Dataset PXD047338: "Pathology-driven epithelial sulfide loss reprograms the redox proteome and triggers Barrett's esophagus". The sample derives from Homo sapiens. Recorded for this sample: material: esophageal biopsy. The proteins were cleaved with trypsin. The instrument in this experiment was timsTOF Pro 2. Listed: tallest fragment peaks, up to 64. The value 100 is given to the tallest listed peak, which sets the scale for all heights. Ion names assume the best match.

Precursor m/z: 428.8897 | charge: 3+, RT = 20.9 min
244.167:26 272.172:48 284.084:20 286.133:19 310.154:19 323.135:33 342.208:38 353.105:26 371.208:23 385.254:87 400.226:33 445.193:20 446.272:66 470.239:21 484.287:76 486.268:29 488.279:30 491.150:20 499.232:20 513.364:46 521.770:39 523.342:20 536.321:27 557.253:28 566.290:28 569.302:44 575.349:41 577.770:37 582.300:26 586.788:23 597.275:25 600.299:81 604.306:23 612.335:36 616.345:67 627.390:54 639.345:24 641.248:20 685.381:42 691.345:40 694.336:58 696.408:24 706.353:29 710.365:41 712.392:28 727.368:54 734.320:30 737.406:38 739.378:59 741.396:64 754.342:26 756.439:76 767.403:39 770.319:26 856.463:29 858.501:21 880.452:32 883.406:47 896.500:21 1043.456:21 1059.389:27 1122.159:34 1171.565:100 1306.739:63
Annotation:
- y2, 272.172
- y3, 385.254
- y5, 627.390
- y6, 756.439
- y9++, 521.770
- y10, 1171.565
- y10-NH3++, 577.770
- b6-NH3, 641.248
Sequence: IEGDNENKLPR (99%)
Mods: none | Formula: C53H89N17O20 | Monoisotopic mass: 1283.6470 Da | Precursor error: +0.2 ppm | Matched intensity: 19% | Cleavages seen: 6 of 10 | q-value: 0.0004 | Source protein: RNA-binding protein FXR1 (FXR1, P51114) | Protein positions: 318-328 | Taxon: Homo sapiens | Order taken from the database: G3-N5, N7-K8, P10-R11